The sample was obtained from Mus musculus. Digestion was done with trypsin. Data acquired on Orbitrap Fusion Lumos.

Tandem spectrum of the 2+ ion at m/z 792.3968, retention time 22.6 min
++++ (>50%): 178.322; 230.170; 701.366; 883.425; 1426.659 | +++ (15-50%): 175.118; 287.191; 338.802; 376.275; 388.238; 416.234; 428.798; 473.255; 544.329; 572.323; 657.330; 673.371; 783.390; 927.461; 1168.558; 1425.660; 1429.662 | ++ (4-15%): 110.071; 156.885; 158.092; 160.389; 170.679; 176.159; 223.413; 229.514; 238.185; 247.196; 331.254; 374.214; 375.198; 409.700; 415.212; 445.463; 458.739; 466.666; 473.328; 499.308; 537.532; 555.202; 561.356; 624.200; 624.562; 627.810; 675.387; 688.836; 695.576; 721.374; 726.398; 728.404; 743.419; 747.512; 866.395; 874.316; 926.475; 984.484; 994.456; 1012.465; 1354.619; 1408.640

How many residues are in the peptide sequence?
13 amino acid residues.

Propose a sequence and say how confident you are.
[TMT6plex]-GEGVEPQ[Deamidated]GPEAQR - firm

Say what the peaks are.
158.092	y1-17
175.118	y1
230.170	cleaved tag
287.191	b1
374.214	y3
388.238	a2
416.234	b2
473.255	b3
544.329	a4
572.323	b4
657.330	y6
673.371	a5
701.366	b5
783.390	precursor-18(2+)
866.395	y8-17
883.425	y8
927.461	b7
984.484	b8
994.456	y9-18
1012.465	y9
1168.558	y11